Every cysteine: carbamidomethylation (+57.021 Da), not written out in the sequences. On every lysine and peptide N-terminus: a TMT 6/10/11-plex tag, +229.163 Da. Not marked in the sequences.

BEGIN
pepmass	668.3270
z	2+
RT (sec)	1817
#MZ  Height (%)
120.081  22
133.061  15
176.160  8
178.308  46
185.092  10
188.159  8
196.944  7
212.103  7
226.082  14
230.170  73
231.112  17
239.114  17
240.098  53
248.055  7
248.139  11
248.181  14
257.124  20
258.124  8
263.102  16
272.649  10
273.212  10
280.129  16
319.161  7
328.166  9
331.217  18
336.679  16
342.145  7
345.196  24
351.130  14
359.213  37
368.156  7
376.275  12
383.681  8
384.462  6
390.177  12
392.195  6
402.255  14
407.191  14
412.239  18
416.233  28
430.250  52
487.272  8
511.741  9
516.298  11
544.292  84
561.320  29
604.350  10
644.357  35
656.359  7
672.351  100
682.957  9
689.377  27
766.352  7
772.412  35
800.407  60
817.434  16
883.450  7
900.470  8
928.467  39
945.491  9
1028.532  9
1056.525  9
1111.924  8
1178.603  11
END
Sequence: EANQQQQFN
Match probability: 99%
Modified residues: only the fixed ones
Elemental formula: C53[13C]4H87N16[15N]O20
Mass error: -1.7 ppm
Cleavages seen: 8 of 8
From protein: Spectrin alpha chain, non-erythrocytic 1 (Sptan1, P16546)
Precursor neutral mass: 1334.639 Da
Order not fixed by the main ion series: none
Ion assignments:
b4	672.351
b3	544.292
cleaved tag	230.170
b5	800.407
b2	430.250
b6	928.467
b1	359.213
a5	772.412
a4	644.357
F immonium	120.081
QQ internal	257.124
a1	331.217
b2-H2O	412.239
y2-NH3	263.102
y2	280.129
y1	133.061
a2	402.255
y3-H2O	390.177
a3	516.298
b7	1056.525
a7	1028.532
a6	900.470

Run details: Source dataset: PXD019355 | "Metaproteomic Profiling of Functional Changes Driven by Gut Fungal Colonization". The sample analysed here came from Mus musculus. The sample: material: jejunal tissue. Protease: trypsin. The instrument was Orbitrap Fusion Lumos, and the fragmentation method was HCD.